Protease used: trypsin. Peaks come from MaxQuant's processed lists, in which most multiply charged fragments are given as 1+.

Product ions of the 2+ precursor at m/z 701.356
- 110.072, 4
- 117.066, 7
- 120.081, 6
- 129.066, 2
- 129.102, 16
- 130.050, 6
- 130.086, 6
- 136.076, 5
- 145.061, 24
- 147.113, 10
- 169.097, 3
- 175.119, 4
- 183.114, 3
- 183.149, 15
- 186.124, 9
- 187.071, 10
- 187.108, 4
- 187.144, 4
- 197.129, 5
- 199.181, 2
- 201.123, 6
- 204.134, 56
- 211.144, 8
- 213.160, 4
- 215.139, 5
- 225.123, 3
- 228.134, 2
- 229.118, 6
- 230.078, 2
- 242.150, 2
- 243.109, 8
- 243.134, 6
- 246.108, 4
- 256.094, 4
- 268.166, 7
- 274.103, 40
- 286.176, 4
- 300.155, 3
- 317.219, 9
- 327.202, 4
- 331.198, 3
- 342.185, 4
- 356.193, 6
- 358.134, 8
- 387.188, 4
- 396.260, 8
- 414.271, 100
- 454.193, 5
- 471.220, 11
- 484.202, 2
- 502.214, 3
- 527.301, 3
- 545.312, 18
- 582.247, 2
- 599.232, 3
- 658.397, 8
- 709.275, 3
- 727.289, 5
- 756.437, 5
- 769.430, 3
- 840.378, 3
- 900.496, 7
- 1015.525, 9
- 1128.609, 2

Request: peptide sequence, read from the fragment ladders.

Precursor (2+) at m/z 701.356: neutral mass 1400.697 Da.

The y series is read from the C-terminus and starts from water plus a proton (19.018):
y1 147.113: +128.095 = K
y2 204.134: +57.021 = G
y3 317.219: +113.085 = L/I
y4 414.271: +97.052 = P
y5 545.312: +131.041 = M
y6 658.397: +113.085 = L/I
y8 900.496: +242.099 = a gap that may be N + Q (this step gives no order)
y9 1015.525: +115.029 = D
y10 1128.609: +113.084 = L/I
From the final y ion to the full peptide (MH+): 273.10 = a gap that may be C(+57.02) + L/I, or S + W (this step gives no order)

b series, N-terminal residue first, counted from a proton (1.007):
b2 145.061: +144.054 = a gap that may be G + S (this step gives no order)
b3 274.103: +129.042 = E
b4 387.188: +113.085 = L/I
b5 502.214: +115.026 = D

Result: {144.054}ELD{242.099}LMPLGK, incomplete where a mass is shown. L is written for L/I.

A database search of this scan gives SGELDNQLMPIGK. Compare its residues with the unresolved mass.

SG weighs 144.053, for the gap of 144.054.
NQ weighs 242.102, for the gap of 242.099.
Total: 1400.697 Da calculated, 1400.697 Da from the precursor.

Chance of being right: 0.99
Fragment ions: 414.27 y4; 204.13 y2; 274.10 b3; 145.06 b2; 545.31 y5; 129.10 y1-H2O; 183.15 int PI-CO; 471.22 int LDNQ; 147.11 y1; 187.07 int GE; 186.12 y2-H2O; 317.22 y3; 1015.53 y9; 211.14 int PI; 358.13 int DNQ; 243.11 int NQ; 658.40 y6; 396.26 y4-H2O; 268.17 int PIG; 117.07 a2; 900.50 y8; 201.12 int LD-CO; 243.13 int EL; 130.09 y1-NH3; 229.12 int LD; 356.19 int NQL; 215.14 int EL-CO; 727.29 b7-NH3; 246.11 a3; 187.11 y2-NH3; 256.09 b3-H2O; 387.19 b4; 342.19 int LMP; 300.16 int GEL; 599.23 b6-NH3; 769.43 y7-NH3; 502.21 b5; 840.38 b8-NH3; 225.12 int EL-H2O; 1128.61 y10; 230.08 int DN; 484.20 b5-H2O; 242.15 int QL